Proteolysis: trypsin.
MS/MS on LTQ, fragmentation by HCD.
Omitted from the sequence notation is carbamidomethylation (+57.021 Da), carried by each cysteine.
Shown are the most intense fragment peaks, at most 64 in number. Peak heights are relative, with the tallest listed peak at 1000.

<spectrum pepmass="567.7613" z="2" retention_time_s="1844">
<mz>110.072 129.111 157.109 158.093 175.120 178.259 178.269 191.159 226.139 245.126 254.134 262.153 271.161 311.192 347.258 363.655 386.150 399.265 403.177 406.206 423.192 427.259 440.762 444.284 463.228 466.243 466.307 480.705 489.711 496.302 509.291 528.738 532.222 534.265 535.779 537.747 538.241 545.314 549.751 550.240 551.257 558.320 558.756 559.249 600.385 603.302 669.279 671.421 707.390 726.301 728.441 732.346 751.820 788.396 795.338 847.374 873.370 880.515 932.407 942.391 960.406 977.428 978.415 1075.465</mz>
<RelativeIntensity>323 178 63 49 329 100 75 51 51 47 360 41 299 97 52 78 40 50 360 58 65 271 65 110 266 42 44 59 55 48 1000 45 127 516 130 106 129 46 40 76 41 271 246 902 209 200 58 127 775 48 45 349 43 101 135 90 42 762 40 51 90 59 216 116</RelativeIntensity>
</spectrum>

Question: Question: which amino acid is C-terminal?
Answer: Arginine, symbol R.

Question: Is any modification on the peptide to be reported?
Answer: No, there is none to report.

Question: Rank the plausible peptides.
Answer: RMDEHGFSR
Posterior probability: 99%

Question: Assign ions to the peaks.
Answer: 110.072 -> immonium H | 157.109 -> y1-H2O | 158.093 -> y1-NH3 | 175.120 -> y1 | 245.126 -> y2-NH3 | 262.153 -> y2 | 363.655 -> b6++ | 386.150 -> b3-NH3 | 403.177 -> b3 | 466.243 -> y4 | 480.705 -> b8++ | 489.711 -> y8++ | 532.222 -> b4 | 558.756 -> p-H2O++ | 559.249 -> p-NH3++ | 603.302 -> y5 | 669.279 -> b5 | 726.301 -> b6 | 732.346 -> y6 | 847.374 -> y7 | 873.370 -> b7 | 932.407 -> a8 | 942.391 -> b8-H2O | 960.406 -> b8 | 978.415 -> y8

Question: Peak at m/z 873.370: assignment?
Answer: The ion b7 accounts for m/z 873.370: the first 7 residues (RMDEHGF), charge 1+.

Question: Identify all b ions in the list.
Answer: b3, b4, b5, b6, b7 and b8.

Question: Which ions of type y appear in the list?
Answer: y1, y2, y4, y5, y6, y7 and y8.

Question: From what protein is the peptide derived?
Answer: Plasmid partitioning protein RepBc (repBc, Q2K1S8), residues 137 to 145.